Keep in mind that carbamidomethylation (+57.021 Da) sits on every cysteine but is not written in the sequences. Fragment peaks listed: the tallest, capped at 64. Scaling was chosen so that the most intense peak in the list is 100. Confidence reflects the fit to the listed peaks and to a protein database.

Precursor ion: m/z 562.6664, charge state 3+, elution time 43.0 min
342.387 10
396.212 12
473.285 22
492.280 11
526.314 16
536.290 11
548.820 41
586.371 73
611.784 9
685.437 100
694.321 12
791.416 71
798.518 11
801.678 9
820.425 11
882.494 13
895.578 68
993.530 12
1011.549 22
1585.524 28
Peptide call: VFGLM[Oxidation]INPLVLQGIR
Confidence in the match: good, 90%
Could also be: none close
Modifications: oxidation on M5; Molecular formula: C78H132N20O19S; Theoretical neutral mass: 1684.9698 Da; Matched intensity: 62%; Cleavages seen: 5 of 14
Labelled peaks: 685.44 is y6, 586.37 is y5, 791.42 is b7, 895.58 is y8, 473.29 is y4, 798.52 is y7

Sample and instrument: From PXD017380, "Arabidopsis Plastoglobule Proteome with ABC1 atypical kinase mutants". The sample was taken from Arabidopsis thaliana. Enzyme used for proteolysis: trypsin. Run on Q Exactive.